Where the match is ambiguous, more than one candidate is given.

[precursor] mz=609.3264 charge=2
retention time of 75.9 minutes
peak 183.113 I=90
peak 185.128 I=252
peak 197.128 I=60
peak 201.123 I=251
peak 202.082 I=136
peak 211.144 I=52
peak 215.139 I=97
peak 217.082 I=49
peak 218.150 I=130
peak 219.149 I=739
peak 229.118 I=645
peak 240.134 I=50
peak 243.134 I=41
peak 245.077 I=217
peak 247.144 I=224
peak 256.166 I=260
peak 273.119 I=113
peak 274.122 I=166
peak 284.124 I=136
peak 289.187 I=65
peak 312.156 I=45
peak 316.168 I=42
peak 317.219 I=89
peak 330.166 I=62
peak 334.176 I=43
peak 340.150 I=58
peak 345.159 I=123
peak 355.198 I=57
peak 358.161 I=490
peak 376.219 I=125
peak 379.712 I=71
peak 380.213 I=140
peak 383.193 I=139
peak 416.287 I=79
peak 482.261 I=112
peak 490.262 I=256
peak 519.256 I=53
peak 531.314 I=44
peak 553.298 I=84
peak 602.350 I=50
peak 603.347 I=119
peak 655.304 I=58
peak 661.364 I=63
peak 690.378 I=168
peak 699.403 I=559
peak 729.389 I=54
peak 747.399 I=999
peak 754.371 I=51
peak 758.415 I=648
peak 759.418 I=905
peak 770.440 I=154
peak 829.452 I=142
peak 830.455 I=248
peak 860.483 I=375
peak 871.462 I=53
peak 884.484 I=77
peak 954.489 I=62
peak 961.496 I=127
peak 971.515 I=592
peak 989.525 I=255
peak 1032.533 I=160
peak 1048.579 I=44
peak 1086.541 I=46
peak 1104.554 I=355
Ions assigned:
  218.150 y2+ +AK
  289.187 y3+ +A
  376.219 y4+ +S
  490.262 y5+ +N
  603.347 y6+ +I
  690.378 y7+ +S
  747.399 y8+ +G
  860.483 y9+ +L
  989.525 y10+ +E
  1104.554 y11+ +D
  229.118 b2+ +ID
  358.161 b3+ +E
  729.389 y8-H2O+
  971.515 y10-H2O+
  1086.541 y11-H2O+
  340.150 b3-H2O+
  201.123 a2+
  330.166 a3+
  202.082 internal NS
  215.139 internal EL-CO
  217.082 internal DE-CO
  243.134 internal EL
  245.077 internal DE
  273.119 internal NSA
ID: IDELGSINSAAK
ID confidence: 90%
Could also be: -
Modifications: none; Chemical formula: C51H88N14O20; Calculated monoisotopic mass: 1216.6299 Da; Error: +6.8 ppm; Share of listed intensity explained: 47%; Cleavages seen: 10 of 11; Protein: Molybdenum transport protein ModE (modE, Q8KC82); Position in protein: 35-46; Observed mass: 1216.638 Da; Order not shown by the fragments: A11-K12
Another precursor seems to contribute: FVSNAPADVVAK (2+), giving b2+ 247.144, y3+ 317.219, b3+ 334.176, y4+ 416.287, b5+ 519.256, y5+ 531.314, y6+ 602.350, y7+ 699.403, y8+ 770.440, y9+ 884.484

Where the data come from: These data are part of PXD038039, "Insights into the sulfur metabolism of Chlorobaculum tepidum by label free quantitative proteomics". This one is from Chlorobaculum tepidum TLS. Recorded for this sample: material: whole cell lysate; time: 40 hours post incubation. The proteins were cleaved with trypsin. Peptides were fragmented with HCD.